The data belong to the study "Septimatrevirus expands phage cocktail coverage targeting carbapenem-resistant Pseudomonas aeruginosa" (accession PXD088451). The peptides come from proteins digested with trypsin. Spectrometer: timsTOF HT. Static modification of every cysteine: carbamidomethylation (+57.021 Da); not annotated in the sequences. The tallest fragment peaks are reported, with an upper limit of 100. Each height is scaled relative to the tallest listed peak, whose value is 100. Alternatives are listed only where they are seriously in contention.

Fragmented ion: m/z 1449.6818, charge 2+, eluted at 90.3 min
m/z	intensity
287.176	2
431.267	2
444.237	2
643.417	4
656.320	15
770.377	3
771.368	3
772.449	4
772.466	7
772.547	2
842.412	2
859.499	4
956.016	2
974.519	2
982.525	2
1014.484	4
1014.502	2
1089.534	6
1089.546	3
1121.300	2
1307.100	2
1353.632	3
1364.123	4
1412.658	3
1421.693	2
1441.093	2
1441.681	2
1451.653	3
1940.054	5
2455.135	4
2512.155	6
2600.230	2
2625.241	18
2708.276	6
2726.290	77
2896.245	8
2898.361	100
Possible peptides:
#1 IALFVVESDDPDYYEKPFNPDGITPG (0.90)
Monoisotopic mass: 2897.3647 Da
Error: -5.4 ppm
Share of listed intensity explained: 80%
Cleavages seen: 12 of 25
Measured neutral mass: 2897.349 Da
Order not shown by the fragments: I1-V6, P11-K16, P17-F18, P20-D21, P25-G26
Peaks accounted for:
ion	m/z
int(ALFV)	431.27
b6	643.42
y7	656.32
y8	770.38
b7	772.47
b8	859.50
b9	974.52
y10	1014.48
b10	1089.55
b21	2455.14
b22	2512.16
b23	2625.24
b24-H2O	2708.28
b24	2726.29
prec	2898.36